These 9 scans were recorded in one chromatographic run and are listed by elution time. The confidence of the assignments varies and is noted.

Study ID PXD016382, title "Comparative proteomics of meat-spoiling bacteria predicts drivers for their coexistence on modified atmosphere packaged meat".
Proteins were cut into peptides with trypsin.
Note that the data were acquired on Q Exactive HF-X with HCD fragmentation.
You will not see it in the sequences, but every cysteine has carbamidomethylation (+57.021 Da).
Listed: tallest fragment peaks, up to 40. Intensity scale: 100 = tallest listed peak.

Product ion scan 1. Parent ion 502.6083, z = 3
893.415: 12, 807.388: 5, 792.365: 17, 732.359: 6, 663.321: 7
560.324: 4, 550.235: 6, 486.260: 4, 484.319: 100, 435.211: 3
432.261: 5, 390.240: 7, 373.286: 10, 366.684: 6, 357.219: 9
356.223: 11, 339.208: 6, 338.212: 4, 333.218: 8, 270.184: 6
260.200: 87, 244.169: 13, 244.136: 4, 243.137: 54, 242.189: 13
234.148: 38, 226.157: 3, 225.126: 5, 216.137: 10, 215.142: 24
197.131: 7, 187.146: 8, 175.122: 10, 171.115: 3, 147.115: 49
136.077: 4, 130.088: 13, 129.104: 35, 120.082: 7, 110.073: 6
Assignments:
175.12,y1
216.14,a2
244.14,b2
432.26,y4
486.26,b4
560.32,y5
807.39,y7
ID: DKEIIVSCQSGLR selected as M+1
Match probability: 70%
Lower-ranked matches: something else - 30%

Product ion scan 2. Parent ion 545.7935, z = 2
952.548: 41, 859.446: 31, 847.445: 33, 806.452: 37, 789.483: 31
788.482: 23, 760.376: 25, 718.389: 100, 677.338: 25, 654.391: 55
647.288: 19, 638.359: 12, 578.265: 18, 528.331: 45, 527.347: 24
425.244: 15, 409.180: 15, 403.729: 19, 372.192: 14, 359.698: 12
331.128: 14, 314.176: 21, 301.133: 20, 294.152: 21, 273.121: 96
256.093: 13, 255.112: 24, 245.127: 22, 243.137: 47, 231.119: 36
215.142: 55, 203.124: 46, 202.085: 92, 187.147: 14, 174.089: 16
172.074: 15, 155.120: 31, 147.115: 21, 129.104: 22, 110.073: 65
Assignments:
129.10,y1-H2O
147.12,y1
174.09,a2
202.09,b2
245.13,a3
255.11,b3-H2O
256.09,b3-NH3
273.12,b3
294.15,y2
359.70,y6 2+
372.19,b4
409.18,y3
425.24,internal PLVD
654.39,y6-CH4SO
718.39,y6
ID: NSAVPLVDM(+15.99)K selected as M+1
Match probability: 99%
Protein: 2,3,4,5-tetrahydropyridine-2,6-dicarboxylate N-acetyltransferase (dapD, A0A2R8A1P9)
Location: 76-85

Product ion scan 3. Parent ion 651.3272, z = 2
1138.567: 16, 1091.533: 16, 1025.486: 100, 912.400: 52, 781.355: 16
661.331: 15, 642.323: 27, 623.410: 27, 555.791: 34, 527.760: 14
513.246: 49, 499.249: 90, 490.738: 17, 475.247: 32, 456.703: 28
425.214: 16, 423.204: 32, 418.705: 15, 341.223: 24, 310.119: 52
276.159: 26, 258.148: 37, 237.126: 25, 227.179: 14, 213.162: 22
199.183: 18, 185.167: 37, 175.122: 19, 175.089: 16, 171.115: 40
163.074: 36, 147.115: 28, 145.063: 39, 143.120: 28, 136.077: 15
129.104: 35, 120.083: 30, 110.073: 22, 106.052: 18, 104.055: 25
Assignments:
104.06,M immonium
106.05,y1
110.07,H immonium
143.12,internal LG-CO
145.06,a2
163.07,y2
171.12,internal LG
199.18,internal LL-CO
227.18,internal LL
258.15,y3-H2O
276.16,y3
310.12,b3
423.20,b4
456.70,b8 2+
513.25,b9 2+
555.79,y10-H2O 2+
781.36,b7
912.40,b8
1025.49,b9
1138.57,b10
ID: DGHLKDDMLLGS selected as M+1
Match probability: 99%
Protein: ABC transporter ATP-binding protein (CKN69_10085, A0A7Z8CY70)
Location: 258-269

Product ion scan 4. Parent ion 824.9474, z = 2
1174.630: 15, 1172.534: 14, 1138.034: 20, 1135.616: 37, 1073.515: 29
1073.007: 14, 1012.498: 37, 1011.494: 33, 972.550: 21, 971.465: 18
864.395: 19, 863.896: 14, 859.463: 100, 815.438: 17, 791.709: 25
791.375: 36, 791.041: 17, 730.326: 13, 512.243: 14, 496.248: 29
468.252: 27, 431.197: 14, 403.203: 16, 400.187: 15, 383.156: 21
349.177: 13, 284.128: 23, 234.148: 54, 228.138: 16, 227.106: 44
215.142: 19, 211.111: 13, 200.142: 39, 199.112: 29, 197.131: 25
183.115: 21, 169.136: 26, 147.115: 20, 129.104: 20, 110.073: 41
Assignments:
129.10,y1-H2O
147.12,y1
200.14,a2
211.11,b2-NH3
228.14,b2
400.19,b4
496.25,b5-NH3
815.44,p-H2O 2+
859.46,y8
972.55,y9
1135.62,y10
ID: QVDGIYIPTDNTLAK selected as M+1
Match probability: 90%

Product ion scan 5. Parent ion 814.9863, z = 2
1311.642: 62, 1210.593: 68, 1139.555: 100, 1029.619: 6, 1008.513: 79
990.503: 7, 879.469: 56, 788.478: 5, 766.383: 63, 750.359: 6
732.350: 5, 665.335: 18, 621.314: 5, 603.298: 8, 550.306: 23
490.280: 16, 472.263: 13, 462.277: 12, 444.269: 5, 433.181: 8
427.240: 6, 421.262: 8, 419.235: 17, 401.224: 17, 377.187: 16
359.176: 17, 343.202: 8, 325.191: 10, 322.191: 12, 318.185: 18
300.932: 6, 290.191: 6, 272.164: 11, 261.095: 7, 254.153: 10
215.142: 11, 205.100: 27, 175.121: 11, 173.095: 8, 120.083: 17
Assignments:
175.12,y1
788.48,y8
1029.62,y10
ID: TVLDGIQIVGSLVGTR selected as M+1
Match probability: 35%
Lower-ranked matches: LLFDTAKRIEGLPR - 15%; something else - 50%

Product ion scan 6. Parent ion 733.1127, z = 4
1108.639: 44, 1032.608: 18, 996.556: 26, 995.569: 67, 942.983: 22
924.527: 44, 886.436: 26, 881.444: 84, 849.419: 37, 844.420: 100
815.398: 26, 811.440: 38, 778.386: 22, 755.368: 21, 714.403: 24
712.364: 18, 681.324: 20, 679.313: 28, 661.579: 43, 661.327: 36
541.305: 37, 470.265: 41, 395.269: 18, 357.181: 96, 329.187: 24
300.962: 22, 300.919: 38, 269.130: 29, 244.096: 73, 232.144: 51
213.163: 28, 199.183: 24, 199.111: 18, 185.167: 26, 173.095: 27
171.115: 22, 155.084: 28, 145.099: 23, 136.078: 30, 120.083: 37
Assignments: none made
ID: not identified

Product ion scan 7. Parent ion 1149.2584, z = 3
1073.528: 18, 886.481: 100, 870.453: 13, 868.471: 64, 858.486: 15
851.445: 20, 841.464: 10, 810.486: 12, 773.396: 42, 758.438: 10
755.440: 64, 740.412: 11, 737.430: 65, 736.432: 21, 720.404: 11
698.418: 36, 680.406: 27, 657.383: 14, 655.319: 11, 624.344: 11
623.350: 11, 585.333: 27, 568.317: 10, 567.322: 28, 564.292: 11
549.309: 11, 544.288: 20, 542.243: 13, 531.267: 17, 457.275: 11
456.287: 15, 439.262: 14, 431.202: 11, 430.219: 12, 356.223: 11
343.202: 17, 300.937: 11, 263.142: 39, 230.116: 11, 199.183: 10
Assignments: none made
ID: no confident match

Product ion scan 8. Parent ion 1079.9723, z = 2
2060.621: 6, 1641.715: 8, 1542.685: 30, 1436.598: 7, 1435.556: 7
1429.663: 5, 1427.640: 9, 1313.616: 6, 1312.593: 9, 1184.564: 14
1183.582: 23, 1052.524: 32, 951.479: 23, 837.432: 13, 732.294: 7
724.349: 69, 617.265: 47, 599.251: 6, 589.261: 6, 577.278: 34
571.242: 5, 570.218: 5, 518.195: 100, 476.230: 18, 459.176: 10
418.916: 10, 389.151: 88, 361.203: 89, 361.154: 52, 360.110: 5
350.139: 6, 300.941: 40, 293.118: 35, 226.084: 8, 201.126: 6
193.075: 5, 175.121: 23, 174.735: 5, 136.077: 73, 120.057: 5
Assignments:
136.08,Y immonium
175.12,y1
226.08,b3
293.12,internal YE
350.14,internal GYE
360.11,internal DDE
361.15,a4
361.20,y2
389.15,b4
459.18,internal EVDD
476.23,y3
518.20,b5
577.28,y4
599.25,b6-H2O
617.27,b6
724.35,y5
732.29,b7
837.43,y6
951.48,y7
1052.52,y8
1183.58,y9
1427.64,y11
1542.69,y12
ID: AN(-17.03)GYEVDDEMTNIFTDWR
Match probability: 70%
Lower-ranked matches: something else - 30%

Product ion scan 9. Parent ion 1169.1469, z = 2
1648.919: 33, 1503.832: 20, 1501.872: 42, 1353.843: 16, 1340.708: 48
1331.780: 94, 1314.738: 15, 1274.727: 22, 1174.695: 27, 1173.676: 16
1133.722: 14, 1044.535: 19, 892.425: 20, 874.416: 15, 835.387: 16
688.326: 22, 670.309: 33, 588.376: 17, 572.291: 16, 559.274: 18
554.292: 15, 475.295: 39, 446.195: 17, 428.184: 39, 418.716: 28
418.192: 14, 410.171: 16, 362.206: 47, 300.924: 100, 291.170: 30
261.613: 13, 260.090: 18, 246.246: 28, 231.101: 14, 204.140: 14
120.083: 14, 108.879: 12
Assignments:
120.08,F immonium
204.14,y2
260.09,b3
291.17,y3
362.21,y4
428.18,b5-H2O
446.20,b5
475.30,y5
559.27,b6
588.38,y6
670.31,b7-H2O
688.33,b7
835.39,b8
874.42,b9-H2O
892.43,b9
1173.68,y12
1274.73,y13
1314.74,y14-NH3
1331.78,y14
1501.87,y16
1648.92,y17
ID: SGDSVLEFGIGTGNLTSLLLASGK selected as M+1
Match probability: 99%